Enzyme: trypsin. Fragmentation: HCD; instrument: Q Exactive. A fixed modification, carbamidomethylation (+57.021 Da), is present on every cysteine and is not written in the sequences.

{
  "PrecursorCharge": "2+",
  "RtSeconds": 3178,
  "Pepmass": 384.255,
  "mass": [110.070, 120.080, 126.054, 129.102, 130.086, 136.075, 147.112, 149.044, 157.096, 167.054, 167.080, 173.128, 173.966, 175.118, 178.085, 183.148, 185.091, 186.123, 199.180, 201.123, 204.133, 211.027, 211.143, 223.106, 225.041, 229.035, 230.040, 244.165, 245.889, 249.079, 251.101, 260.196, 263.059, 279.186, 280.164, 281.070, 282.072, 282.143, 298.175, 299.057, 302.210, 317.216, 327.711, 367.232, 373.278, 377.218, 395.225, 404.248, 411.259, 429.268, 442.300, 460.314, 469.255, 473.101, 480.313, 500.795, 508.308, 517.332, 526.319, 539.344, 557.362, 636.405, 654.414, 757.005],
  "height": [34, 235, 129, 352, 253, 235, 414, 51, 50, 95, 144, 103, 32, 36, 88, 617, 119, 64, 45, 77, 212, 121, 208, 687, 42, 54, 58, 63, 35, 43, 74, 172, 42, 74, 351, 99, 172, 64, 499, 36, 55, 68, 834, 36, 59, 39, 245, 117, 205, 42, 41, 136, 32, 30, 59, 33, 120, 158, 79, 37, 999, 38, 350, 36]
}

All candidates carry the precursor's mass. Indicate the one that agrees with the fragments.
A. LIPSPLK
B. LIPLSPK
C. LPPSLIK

LPPSLIK, option C.

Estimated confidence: 0.99
Fragment ions:
y1	147.11
y2	260.20
y3	373.28
y4	460.31
y5	557.36
y5++	279.19
y6	654.41
y6++	327.71
b2	211.14
b4	395.23
b5	508.31
y1-H2O	129.10
y1-NH3	130.09
y4-H2O	442.30
y5-H2O	539.34
y6-H2O	636.41
b4-H2O	377.22
a2	183.15
a4	367.23
a5	480.31
internal PS-CO	157.10
internal PS-H2O	167.08
internal SL-CO	173.13
internal PS	185.09
internal SL	201.12
internal PSL-H2O	280.16
internal PPS	282.14
internal PSL	298.18
internal PSLI	411.26